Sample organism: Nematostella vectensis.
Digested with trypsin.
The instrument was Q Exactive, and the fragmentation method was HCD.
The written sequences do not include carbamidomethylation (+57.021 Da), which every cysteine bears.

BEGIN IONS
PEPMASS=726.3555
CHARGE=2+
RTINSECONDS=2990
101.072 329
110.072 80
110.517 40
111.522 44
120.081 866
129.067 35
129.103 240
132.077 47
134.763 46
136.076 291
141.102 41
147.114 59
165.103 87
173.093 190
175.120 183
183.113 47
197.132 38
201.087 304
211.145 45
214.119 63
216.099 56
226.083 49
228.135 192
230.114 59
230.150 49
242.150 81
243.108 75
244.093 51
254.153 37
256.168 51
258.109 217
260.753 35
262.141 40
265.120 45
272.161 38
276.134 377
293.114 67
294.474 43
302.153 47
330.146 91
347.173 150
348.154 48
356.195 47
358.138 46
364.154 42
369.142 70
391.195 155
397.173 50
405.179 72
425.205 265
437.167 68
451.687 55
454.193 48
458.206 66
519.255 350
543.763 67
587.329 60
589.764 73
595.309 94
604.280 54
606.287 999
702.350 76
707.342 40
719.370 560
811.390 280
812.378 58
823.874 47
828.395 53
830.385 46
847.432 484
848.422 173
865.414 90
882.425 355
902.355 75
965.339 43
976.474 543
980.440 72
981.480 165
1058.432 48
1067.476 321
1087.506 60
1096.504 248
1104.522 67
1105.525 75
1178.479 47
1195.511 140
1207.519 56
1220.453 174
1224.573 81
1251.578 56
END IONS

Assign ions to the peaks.
175.120 (y1 +R), 391.195 (y3 +SE), 519.255 (y5 +GA), 606.287 (y6 +S), 719.370 (y7 +I), 847.432 (y8 +Q), 976.474 (y9 +E), 1104.522 (y10 +Q), 201.087 (b2 +EA), 348.154 (b3 +F), 702.350 (y7-NH3), 1087.506 (y10-NH3), 543.763 (y10-H2O^2+), 330.146 (b3-H2O), 458.206 (b4-H2O), 828.395 (b7-H2O), 173.093 (a2), 129.067 (int GA), 216.099 (int SGA), 230.114 (int QE-CO), 242.150 (int QI), 258.109 (int QE), 276.134 (int FQ), 347.173 (int AFQ), 405.179 (int FQE), 101.072 (imm. Q), 120.081 (imm. F), 1105.525 (y10 iso1)

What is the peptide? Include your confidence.
- EAFQEQISGASER (confidence 90%)

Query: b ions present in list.
b2 and b3.

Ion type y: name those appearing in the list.
y1, y3, y5, y6, y7, y8, y9 and y10.